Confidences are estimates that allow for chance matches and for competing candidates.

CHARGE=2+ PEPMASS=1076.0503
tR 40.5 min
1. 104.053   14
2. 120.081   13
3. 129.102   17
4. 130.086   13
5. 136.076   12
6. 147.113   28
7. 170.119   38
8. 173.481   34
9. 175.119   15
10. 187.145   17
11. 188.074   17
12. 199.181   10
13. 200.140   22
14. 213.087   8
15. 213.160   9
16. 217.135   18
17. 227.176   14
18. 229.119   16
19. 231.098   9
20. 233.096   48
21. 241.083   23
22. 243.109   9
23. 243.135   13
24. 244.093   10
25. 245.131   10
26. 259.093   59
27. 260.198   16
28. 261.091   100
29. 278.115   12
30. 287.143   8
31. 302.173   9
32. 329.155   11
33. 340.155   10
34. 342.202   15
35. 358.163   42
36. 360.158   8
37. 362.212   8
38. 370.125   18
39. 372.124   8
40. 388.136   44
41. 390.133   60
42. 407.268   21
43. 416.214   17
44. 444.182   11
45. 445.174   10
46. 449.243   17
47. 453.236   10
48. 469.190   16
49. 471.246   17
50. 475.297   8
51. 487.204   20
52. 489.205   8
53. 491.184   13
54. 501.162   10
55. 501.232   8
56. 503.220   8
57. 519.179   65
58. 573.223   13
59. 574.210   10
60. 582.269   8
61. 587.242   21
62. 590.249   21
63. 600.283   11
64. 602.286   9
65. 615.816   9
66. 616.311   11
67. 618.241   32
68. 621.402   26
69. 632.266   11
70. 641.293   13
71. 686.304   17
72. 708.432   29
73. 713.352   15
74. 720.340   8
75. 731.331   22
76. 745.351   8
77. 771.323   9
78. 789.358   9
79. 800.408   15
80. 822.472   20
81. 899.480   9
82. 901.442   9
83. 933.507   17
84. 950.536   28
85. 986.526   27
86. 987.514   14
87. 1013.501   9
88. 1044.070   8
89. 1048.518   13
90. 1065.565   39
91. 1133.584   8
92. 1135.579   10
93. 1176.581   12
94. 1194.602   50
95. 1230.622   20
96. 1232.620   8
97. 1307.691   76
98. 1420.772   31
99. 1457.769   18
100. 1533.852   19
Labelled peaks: [(104.05, "Imm-M"), (120.08, "Imm-F"), (129.10, "y1-H2O"), (130.09, "y1-NH3"), (147.11, "y1"), (199.18, "internal LL-CO"), (213.16, "internal VL"), (227.18, "internal LL"), (229.12, "internal EV"), (231.10, "internal EE-CO"), (233.10, "a2"), (241.08, "internal EE-H2O"), (243.11, "internal QN"), (243.14, "internal LE"), (244.09, "internal DQ"), (259.09, "internal EE"), (260.20, "y2"), (261.09, "b2"), (302.17, "internal SK[+86.0368]"), (340.16, "internal EEV-H2O"), (342.20, "internal EVL"), (358.16, "internal EEV"), (362.21, "internal K[+86.0368]F"), (370.13, "internal EEE-H2O"), (372.12, "b3-H2O"), (388.14, "internal EEE"), (390.13, "b3"), (407.27, "y3"), (416.21, "internal NSK[+86.0368]"), (449.24, "internal SK[+86.0368]F"), (471.25, "internal EEVL"), (475.30, "internal K[+86.0368]FI"), (487.20, "internal EEEV"), (491.18, "a4"), (501.16, "b4-H2O"), (519.18, "b4"), (590.25, "a5"), (618.24, "b5"), (621.40, "y4"), (708.43, "y5"), (731.33, "b6"), (822.47, "y6"), (933.51, "y7-NH3"), (950.54, "y7"), (1065.57, "y8"), (1176.58, "y9-H2O"), (1194.60, "y9"), (1307.69, "y10"), (1420.77, "y11"), (1533.85, "y12")]
Suggested sequence: MEEEVLLLEDQNSK[+86.0368]FIK, probability 90%
Modifications: hydroxyisobutyrylation on K14
Molecular formula: C95H155N21O33S
Intensity explained: 66%
Bonds covered: 15 of 16
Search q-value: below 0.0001
Source protein: Myosin-10 (Myh10, Q61879)
Protein positions: 983-999
Taxon: Mus musculus
Observed mass: 2150.086 Da

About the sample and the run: Sample species: Mus musculus. Digestion of the proteins employed trypsin. Precursors were fragmented using HCD; instrument: Q Exactive Plus.